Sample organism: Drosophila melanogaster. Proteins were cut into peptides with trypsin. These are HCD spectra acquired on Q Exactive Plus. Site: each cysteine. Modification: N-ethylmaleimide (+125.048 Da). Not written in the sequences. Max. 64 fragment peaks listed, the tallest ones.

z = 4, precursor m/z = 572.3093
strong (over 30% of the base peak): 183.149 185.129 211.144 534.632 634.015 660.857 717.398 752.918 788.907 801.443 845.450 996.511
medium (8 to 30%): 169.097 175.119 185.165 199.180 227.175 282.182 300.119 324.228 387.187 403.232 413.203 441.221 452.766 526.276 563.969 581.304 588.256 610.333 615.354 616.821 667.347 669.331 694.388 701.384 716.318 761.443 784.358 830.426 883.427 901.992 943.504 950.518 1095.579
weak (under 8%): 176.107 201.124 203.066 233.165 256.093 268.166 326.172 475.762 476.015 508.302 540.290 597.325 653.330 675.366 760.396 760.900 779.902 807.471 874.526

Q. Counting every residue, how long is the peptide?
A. Residues: 21.

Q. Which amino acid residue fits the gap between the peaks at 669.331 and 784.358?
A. Observed 115.027, residue mass 115.027, matched to aspartate (D).

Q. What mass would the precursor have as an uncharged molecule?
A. M = (m/z − 1.00728) × 4 = 2285.208 Da.

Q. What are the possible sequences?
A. LASDPLLGSVTHVIVDEVHER
How sure: near certain, 99%

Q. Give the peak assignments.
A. 175.119: y1, 183.149: internal-PL-28, 185.129: b2, 199.180: internal-LL-28, 201.124: internal-VT, 203.066: internal-SD, 211.144: internal-PL, 227.175: internal-LL, 300.119: internal-SDP, 324.228: internal-PLL, 326.172: internal-DPL, 387.187: b4, 413.203: internal-SDPL, 441.221: y3, 526.276: y14^3, 540.290: y4, 563.969: y15^3, 597.325: b6, 616.821: y10^2, 634.015: y17^3, 667.347: y11^2, 669.331: y5, 760.396: y13^2, 760.900: y13^2+i, 779.902: y14-18^2, 784.358: y6, 788.907: y14^2, 845.450: y15^2, 883.427: y7, 901.992: y16^2, 950.518: y17^2, 996.511: y8, 1095.579: y9

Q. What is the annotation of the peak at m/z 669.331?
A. m/z 669.331 is identified as y5, representing the last 5 residues (EVHER), charge 1+.

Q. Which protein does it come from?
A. Putative ATP-dependent RNA helicase DHX57 (Dmel\CG1582, Q9VZ55), residues 569 to 589.

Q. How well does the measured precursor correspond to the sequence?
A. The theoretical value, m/z 572.3077, yields a relative error of +2.9 ppm.

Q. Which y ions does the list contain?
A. y1, y3, y4, y5, y6, y7, y8, y9, y10, y11, y13, y14, y15, y16 and y17.